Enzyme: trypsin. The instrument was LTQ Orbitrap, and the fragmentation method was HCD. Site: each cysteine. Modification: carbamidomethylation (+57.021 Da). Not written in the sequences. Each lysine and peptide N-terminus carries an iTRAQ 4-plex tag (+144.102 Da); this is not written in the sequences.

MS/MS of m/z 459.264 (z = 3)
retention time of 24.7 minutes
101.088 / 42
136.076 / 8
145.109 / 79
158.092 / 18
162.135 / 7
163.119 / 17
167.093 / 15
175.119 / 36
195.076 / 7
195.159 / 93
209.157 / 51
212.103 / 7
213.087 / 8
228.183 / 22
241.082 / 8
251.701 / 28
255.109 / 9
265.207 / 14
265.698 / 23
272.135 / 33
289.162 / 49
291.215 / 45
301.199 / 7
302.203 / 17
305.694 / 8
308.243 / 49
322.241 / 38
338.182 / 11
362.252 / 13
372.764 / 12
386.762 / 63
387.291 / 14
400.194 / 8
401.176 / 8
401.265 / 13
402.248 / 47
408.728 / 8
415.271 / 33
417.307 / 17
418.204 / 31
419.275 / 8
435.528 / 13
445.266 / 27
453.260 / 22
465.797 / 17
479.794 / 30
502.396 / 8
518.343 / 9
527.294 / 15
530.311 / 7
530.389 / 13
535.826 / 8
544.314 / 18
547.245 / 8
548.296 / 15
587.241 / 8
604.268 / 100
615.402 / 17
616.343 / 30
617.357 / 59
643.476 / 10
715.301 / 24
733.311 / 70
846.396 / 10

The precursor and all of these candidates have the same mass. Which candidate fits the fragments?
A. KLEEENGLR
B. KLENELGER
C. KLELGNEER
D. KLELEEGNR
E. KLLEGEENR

The answer is E. Series b and y, matched ions: 6 for A, 6 for B, 10 for C, 10 for D and 17 for E.

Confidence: near certain, 99%
Matched peaks:
175.119 y_1
289.162 y_2
418.204 y_3
547.245 y_4
604.268 y_5
733.311 y_6
846.396 y_7
417.307 b_1
209.157 b_1++
530.389 b_2
265.698 b_2++
643.476 b_3
322.241 b_3++
386.762 b_4++
415.271 b_5++
479.794 b_6++
544.314 b_7++
158.092 y_1-NH3
272.135 y_2-NH3
400.194 y_3-H2O
401.176 y_3-NH3
587.241 y_5-NH3
715.301 y_6-H2O
502.396 a_2
453.260 p-H2O+++
145.109 intact tag